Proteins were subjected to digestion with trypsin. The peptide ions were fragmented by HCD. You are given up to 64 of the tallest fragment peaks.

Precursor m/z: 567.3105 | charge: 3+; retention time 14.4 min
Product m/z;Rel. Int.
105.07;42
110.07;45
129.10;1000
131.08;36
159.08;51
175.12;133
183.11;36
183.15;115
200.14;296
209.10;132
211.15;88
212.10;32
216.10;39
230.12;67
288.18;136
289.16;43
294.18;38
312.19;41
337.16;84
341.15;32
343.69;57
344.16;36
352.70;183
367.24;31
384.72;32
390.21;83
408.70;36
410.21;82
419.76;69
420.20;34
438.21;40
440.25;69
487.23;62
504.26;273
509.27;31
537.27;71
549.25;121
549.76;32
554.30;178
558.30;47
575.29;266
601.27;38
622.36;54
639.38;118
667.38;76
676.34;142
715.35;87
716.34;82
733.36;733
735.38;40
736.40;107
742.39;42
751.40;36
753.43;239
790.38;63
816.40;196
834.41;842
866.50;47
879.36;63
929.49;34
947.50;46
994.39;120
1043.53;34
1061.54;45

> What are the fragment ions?
175.12 = y1, 289.16 = y2, 390.21 = y3, 504.26 = y4, 575.29 = y5, 676.34 = y6, 733.36 = y7, 834.41 = y8, 947.50 = y9, 1061.54 = y10, 200.14 = b2, 639.38 = b6, 753.43 = b7, 866.50 = b8, 487.23 = y4-17, 715.35 = y7-18, 716.34 = y7-17, 816.40 = y8-18, 408.70 = y8-18^2, 929.49 = y9-18, 1043.53 = y10-18, 183.11 = b2-17, 622.36 = b6-17, 736.40 = b7-17, 131.08 = TG-28 internal, 159.08 = TG internal, 183.15 = PL-28 internal, 211.15 = PL internal, 212.10 = TQ-18 internal, 216.10 = NT internal, 230.12 = TQ internal, 294.18 = PLT-18 internal, 312.19 = PLT internal, 344.16 = TQN internal, 440.25 = PLTQ internal, 554.30 = PLTQN internal, 667.38 = PLTQNI internal

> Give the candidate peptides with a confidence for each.
AKPLTQNITGTANTNR 98%

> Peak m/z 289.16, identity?
m/z 289.16 is due to y2, that is, the last 2 residues (NR), charge 1+.